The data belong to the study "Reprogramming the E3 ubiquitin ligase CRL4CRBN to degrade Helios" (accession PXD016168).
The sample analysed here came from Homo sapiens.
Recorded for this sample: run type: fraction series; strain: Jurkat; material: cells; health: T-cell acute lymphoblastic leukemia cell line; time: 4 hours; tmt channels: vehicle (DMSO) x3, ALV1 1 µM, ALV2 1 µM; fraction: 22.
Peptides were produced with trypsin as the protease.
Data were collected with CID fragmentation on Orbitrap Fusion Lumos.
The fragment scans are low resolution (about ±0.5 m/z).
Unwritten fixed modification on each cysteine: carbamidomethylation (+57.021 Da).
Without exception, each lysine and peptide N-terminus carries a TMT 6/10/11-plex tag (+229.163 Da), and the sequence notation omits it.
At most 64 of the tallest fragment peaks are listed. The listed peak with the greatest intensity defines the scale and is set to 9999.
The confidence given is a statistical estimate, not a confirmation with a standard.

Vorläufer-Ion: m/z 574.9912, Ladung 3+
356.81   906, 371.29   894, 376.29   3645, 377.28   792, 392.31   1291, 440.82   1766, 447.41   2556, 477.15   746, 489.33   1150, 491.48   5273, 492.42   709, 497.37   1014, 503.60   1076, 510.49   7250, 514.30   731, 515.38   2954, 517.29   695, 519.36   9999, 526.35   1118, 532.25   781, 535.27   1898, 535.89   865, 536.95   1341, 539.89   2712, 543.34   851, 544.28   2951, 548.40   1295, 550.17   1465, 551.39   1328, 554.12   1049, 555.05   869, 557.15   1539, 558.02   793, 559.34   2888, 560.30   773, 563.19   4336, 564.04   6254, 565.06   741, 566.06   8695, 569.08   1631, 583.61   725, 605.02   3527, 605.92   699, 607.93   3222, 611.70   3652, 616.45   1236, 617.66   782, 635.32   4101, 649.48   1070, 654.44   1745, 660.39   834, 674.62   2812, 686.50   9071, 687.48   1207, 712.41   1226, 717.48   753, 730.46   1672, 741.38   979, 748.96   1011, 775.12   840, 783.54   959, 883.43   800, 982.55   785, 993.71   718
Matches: {"LLTEPPLNTPENR": "very strong, 99%"}
Theoretical neutral mass: 1721.9515 Da
Precursor mass error: +0.2 ppm
Backbone bonds with an ion: 7 of 12
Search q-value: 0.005
Species: Homo sapiens
Measured neutral mass: 1721.952 Da
Specificity: one end was not made by the enzyme
Fragment annotation: y9++ 519.36, b4 686.50, b9++ 605.02, y4 515.38, b6++ 440.82, y6 730.46, precursor-H2O+++ 569.08, y5 616.45, b4 iso1 687.48, b7++ or y4-H2O 497.37, b5 783.54, b12++ 775.12, b7 993.71